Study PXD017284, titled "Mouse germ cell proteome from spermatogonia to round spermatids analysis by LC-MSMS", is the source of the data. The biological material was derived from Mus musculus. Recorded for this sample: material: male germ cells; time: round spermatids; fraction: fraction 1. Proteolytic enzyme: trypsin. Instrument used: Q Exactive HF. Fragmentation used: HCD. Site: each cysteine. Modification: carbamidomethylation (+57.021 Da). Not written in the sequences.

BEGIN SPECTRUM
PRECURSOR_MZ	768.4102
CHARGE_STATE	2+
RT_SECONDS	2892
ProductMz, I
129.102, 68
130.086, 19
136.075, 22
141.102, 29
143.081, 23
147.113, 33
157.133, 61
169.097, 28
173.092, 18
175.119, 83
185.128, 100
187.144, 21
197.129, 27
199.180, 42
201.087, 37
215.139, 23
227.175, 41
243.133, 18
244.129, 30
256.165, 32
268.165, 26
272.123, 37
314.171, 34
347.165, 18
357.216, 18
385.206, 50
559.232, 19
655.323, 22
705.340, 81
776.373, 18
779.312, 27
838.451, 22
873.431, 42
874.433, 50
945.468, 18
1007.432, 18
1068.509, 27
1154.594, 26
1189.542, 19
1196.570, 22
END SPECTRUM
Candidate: LLLQDN(deam)HNVEALR, 80%; alternatively other, 20%
Annotated peaks: y1 +R (175.119); y7 (838.451); y9 +DN(deam) (1068.509); y10 +Q (1196.570); y11++ +L (655.323); b2 +LL (227.175); a2 (199.180)